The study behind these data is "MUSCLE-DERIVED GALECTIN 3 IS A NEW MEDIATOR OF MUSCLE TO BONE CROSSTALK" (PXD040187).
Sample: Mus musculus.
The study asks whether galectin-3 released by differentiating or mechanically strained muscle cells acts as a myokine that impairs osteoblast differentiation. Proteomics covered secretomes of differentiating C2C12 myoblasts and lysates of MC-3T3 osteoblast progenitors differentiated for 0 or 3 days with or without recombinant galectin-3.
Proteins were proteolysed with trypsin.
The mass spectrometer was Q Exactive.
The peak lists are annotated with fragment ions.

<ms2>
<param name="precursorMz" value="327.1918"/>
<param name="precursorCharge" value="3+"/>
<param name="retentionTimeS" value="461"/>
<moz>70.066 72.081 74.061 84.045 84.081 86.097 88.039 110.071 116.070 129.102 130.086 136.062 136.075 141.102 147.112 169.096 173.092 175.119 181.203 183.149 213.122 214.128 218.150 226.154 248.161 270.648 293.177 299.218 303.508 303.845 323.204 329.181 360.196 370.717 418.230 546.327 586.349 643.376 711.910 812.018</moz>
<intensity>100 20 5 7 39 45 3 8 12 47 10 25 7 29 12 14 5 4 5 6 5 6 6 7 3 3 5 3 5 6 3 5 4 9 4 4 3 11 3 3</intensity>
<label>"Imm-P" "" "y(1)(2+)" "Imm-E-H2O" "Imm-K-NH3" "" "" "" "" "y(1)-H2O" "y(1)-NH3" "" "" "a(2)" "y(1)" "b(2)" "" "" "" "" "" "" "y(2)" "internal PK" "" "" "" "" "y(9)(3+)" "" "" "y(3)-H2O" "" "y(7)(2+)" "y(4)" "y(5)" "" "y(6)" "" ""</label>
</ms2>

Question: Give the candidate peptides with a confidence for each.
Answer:
1. APAPPKAEAK (confidence 0.99)